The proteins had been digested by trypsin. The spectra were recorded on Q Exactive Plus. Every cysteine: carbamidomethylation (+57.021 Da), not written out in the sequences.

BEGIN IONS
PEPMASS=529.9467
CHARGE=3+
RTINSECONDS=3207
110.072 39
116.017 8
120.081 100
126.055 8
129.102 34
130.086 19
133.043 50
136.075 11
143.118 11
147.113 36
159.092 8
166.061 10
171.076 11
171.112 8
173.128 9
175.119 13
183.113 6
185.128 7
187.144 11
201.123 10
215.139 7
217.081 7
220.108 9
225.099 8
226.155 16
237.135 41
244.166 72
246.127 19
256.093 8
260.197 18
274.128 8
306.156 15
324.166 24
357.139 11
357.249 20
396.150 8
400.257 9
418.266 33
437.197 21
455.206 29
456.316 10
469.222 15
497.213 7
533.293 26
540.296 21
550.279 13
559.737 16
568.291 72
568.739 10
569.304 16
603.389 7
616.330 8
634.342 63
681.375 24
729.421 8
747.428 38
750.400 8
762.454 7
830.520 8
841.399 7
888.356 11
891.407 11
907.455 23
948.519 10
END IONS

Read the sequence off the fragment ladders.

Precursor m/z 529.9467 at 3+ works out to 1586.818 Da neutral mass.

Here is the y series, read from the C-terminus and starting from water plus a proton (19.018):
y1 147.113: +128.095 = K
y2 260.197: +113.084 = L/I
y4 418.266: +158.069 = a mass that would fit A + S, or G + T
y5 533.293: +115.027 = D
y6 634.342: +101.049 = T
y7 747.428: +113.086 = L/I
y8 907.455: +160.027 = C(+57.02)
How far from the last y ion to MH+? 680.37 = a gap, left open

For the b series, read from the N-terminus and start from a proton (1.007):
b2 237.135: +236.128 = a mass that would fit H + V
b3 324.166: +87.031 = S
b4 455.206: +131.040 = M
b5 568.291: +113.085 = L/I
b6 681.375: +113.084 = L/I
b7 841.399: +160.024 = C(+57.02)

Sequence with mass gaps: (236.128 Da)SMLLCLTD(158.069 Da)LK. I and L are not distinguished.

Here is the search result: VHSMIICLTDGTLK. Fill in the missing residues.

Gap 236.128 -> VH (236.127)
Gap 158.069 -> GT (158.069)
Calculated mass 1586.816 Da; observed 1586.818 Da.

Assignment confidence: near certain
What each peak is:
b5	568.291
y6	634.342
C(cam) immonium	133.043
b2	237.135
H immonium	110.072
y7	747.428
y1	147.113
y1-H2O	129.102
y4	418.266
b4	455.206
y5	533.293
b3	324.166
b6	681.375
y8	907.455
b4-H2O	437.197
a5	540.296
y1-NH3	130.086
y2	260.197
b3-H2O	306.156
int. HSMI	469.222
b5-H2O	550.279
int. LT-CO	187.144
y4-NH3(2+)	201.123
y4-H2O	400.257
y6-H2O	616.330
int. HS	225.099
y7-H2O	729.421
int. TD	217.081
b7	841.399
int. LT	215.139